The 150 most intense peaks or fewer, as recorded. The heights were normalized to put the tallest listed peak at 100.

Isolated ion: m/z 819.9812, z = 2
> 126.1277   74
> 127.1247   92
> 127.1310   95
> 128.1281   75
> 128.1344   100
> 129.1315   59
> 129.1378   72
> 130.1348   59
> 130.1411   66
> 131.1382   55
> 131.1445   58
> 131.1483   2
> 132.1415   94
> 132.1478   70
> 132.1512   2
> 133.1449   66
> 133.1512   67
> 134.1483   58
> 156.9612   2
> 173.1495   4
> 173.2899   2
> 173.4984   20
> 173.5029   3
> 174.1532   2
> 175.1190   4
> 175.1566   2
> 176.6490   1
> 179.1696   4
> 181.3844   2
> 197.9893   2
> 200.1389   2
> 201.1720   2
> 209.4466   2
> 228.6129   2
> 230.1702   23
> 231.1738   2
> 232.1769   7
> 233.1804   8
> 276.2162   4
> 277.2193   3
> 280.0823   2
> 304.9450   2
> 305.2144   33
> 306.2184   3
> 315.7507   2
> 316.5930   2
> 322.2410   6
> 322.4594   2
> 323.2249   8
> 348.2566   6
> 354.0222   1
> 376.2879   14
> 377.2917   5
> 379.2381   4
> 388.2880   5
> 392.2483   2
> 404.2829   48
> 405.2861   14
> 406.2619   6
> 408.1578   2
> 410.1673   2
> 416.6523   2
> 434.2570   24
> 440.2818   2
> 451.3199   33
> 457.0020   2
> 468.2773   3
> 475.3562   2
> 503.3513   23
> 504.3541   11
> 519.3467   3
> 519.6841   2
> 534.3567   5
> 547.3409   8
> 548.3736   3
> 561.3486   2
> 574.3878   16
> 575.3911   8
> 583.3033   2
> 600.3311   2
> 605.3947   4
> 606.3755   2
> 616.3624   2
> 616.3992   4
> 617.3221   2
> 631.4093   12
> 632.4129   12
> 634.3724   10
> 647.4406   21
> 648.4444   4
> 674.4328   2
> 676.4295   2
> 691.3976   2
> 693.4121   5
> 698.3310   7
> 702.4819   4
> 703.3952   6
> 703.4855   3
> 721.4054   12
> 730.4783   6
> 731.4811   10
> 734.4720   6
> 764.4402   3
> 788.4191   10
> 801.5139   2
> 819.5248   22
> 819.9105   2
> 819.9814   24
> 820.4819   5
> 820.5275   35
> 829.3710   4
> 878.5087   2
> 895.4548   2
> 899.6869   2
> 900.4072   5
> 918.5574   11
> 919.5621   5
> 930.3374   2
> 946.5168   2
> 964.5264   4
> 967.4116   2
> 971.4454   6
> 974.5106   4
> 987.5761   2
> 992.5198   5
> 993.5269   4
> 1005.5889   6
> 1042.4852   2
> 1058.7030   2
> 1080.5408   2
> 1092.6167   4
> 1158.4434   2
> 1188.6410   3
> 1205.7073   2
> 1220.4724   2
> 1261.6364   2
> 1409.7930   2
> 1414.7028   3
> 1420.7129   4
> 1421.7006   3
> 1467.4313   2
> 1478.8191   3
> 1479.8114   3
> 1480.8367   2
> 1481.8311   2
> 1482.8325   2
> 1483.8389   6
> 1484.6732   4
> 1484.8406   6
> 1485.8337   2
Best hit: [+304.2071]-EISSPSSPVK[+304.2071]
Posterior probability: 99%
Modifications: a TMTpro tag on the N-terminus and a TMTpro tag on K10; Formula: C60[13C]14H125N13[15N]4O23; Error: -0.4 ppm; Explained intensity: 73%; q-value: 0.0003; Measured neutral mass: 1637.948 Da
Peak identities:
m/z 451.3199: y1
m/z 647.4406: y3
m/z 734.4720: y4
m/z 918.5574: y6
m/z 1005.5889: y7
m/z 1092.6167: y8
m/z 1205.7073: y9
m/z 434.2570: b1
m/z 547.3409: b2
m/z 634.3724: b3
m/z 721.4054: b4
m/z 992.5198: b7
m/z 1188.6410: b9
m/z 987.5761: y7-18
m/z 616.3624: b3-18
m/z 703.3952: b4-18
m/z 974.5106: b7-18
m/z 406.2619: a1
m/z 519.3467: a2
m/z 606.3755: a3
m/z 693.4121: a4
m/z 964.5264: a7
m/z 819.9814: parent^2
m/z 305.2144: tag ion
m/z 126.1277: reporter ion
m/z 127.1247: reporter ion
m/z 127.1310: reporter ion
m/z 128.1281: reporter ion
m/z 128.1344: reporter ion
m/z 129.1315: reporter ion
m/z 129.1378: reporter ion
m/z 130.1348: reporter ion
m/z 130.1411: reporter ion
m/z 131.1382: reporter ion
m/z 131.1445: reporter ion
m/z 131.1483: reporter ion
m/z 132.1415: reporter ion
m/z 132.1478: reporter ion
m/z 132.1512: reporter ion
m/z 133.1449: reporter ion
m/z 133.1512: reporter ion
m/z 134.1483: reporter ion
m/z 306.2184: tag ion M+1
m/z 648.4444: y3 M+1
m/z 820.4819: parent^2 M+1
m/z 919.5621: y6 M+1
m/z 993.5269: b7 M+1
Likely interfering peptide: [+304.2071]-YDDMAAAM[+15.9949]K[+304.2071]/2 at m/z 820.42, with b2 583.3033, b3 698.3310, b4 829.3710, b5 900.4072, b6 971.4454, b7 1042.4852

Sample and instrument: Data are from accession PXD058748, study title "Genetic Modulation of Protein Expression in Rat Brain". Sample organism: Rattus norvegicus. The sample: material: whole brain. Proteolysis: trypsin. Instrument and fragmentation method: Orbitrap Fusion, HCD.